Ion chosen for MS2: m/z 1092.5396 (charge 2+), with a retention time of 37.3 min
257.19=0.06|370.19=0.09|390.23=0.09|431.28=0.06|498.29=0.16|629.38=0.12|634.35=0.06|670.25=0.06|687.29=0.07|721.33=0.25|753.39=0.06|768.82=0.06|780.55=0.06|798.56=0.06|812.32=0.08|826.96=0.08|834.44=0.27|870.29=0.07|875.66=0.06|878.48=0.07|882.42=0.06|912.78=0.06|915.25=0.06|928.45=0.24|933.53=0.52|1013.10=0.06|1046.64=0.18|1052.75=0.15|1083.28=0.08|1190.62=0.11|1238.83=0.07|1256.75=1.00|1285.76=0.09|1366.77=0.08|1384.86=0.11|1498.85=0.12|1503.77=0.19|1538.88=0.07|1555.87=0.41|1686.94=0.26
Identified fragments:
mz,ion
1256.75,y11
933.53,y8
1555.87,y14
834.44,y7
1686.94,y15
721.33,y6
928.45,b8
1046.64,y9
498.29,b4
1498.85,y13
629.38,b5
1384.86,y12
390.23,y3
370.19,b3
1366.77,y12-H2O
1238.83,y11-H2O
1538.88,y14-NH3
634.35,y5
Candidates, best first:
#1 (+42.01)-AQQQMGNQPLIVLSEDSQR, probability 99%
Modifications: acetylation on the N-terminus
Chemical formula: C90H150N28O33S
Calculated mass: 2183.0641 Da
Bonds covered: 12 of 18
Observed mass: 2183.065 Da
Order taken from the database: A1-Q3, P9-L10, E15-D16, S17-R19

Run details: Conditions of this sample: run type: fraction series; organism: Candidatus Nanohaloarchaeum antarcticus with Halorubrum lacusprofundi (enrichment co-culture); material: cells (whole cell protein extract); extract: SDS-PAGE gel slice, in-gel trypsin digest; fraction: gel slice 95-175 kDa. Digestion enzyme: trypsin. Data were collected on Orbitrap Fusion Lumos. Fragment m/z values are accurate only to about 0.5.